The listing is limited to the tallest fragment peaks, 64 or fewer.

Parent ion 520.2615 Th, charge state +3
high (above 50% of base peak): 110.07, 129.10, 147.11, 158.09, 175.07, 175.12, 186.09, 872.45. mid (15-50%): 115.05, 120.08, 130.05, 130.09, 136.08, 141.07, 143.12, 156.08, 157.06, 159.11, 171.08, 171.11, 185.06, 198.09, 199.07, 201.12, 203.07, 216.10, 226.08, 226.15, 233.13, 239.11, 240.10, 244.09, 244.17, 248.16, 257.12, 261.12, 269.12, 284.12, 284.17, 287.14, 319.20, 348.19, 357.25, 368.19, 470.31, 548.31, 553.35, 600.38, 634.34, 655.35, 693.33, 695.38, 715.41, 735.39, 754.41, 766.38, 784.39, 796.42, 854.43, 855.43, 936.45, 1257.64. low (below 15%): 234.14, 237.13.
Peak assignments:
110.07: imm H
129.10: y1-H2O
130.09: y1-NH3
147.11: y1
175.07: a2
185.06: b2-H2O
203.07: b2
248.16: y2
269.12: internal-ANT-H2O
284.12: b3-H2O
287.14: internal-ANT
319.20: y3
634.34: y6
735.39: y7
854.43: y8-H2O
872.45: y8
1257.64: y12
ID: DSVANTVHTTVDATK (confidence 0.99)
PTMs: none
Calculated monoisotopic mass: 1557.7635 Da
Mass error: -0.5 ppm
Explained intensity: 37%
Cleavages seen: 8 of 14
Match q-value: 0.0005
Measured neutral mass: 1557.763 Da

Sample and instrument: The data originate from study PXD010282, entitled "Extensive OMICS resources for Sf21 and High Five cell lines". The study covers Spodoptera frugiperda and Trichoplusia ni. The peptides result from digestion with trypsin. Fragment m/z values are singly charged equivalents where a charge could be assigned, and as recorded otherwise.